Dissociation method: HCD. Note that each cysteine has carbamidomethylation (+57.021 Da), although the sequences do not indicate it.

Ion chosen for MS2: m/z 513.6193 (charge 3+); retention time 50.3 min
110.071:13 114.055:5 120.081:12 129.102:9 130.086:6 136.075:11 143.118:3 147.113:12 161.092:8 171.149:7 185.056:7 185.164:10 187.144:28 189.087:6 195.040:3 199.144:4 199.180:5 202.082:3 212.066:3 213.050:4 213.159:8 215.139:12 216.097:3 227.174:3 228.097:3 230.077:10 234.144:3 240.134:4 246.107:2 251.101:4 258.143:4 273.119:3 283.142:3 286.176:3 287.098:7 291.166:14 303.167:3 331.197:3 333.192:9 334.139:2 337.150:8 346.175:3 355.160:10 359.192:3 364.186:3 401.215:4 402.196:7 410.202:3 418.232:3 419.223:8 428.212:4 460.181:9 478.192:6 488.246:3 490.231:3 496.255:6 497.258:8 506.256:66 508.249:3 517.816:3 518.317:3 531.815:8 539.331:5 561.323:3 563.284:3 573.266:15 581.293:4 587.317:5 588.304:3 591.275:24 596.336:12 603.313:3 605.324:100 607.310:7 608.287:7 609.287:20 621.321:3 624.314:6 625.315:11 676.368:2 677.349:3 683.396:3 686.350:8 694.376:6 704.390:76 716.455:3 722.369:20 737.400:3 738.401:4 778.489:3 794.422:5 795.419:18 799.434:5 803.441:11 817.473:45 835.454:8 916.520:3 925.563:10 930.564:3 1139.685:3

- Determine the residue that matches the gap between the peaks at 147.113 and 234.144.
  Difference 87.031, in line with serine (S) (residue mass 87.032).

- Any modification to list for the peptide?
  Nope.

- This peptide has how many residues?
  The peptide is 15 residues long.

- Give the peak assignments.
  129.102 -> y1-H2O+ | 130.086 -> y1-NH3+ | 136.075 -> imm Y | 147.113 -> y1+ | 161.092 -> a2+ | 171.149 -> internal VV-CO | 185.164 -> internal LV-CO | 189.087 -> b2+ | 199.144 -> internal VV | 199.180 -> internal IL-CO | 213.159 -> internal LV | 216.097 -> internal SQ | 227.174 -> internal IL | 228.097 -> b3-H2O+ | 234.144 -> y2+ | 240.134 -> internal SGL-H2O | 246.107 -> b3+ | 251.101 -> internal SY | 258.143 -> internal SGL | 273.119 -> internal SQG | 286.176 -> internal VVS | 291.166 -> y3+ | 303.167 -> y6++ | 331.197 -> a4+ | 346.175 -> internal LSY-H2O | 359.192 -> b4+ | 364.186 -> internal LSY | 401.215 -> y4-H2O+ | 402.196 -> y4-NH3+ | 419.223 -> y4+ | 428.212 -> b5-H2O+ | 488.246 -> y5-H2O+ | 506.256 -> y5+ | 581.293 -> a6+ | 587.317 -> y6-H2O+ | 588.304 -> y6-NH3+ | 591.275 -> b6-H2O+ | 605.324 -> y6+ | 609.287 -> b6+ | 694.376 -> a7+ | 704.390 -> y7+ | 722.369 -> b7+ | 817.473 -> y8+ | 835.454 -> b8+ | 916.520 -> b9-H2O+ | 930.564 -> y9+

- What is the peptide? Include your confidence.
  TSGLSYILVVSQGSK
P(correct): 0.99
Competing matches: none close

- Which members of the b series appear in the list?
  b2, b3, b4, b6, b7 and b8.

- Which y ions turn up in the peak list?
  y1, y2, y3, y4, y5, y6, y7, y8 and y9.

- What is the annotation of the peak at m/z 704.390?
  m/z 704.390 is labelled y7+, which refers to the last 7 residues (VVSQGSK), charge 1+.

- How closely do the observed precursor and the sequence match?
  Referenced to the computed m/z of 513.6190, the error is +0.6 ppm.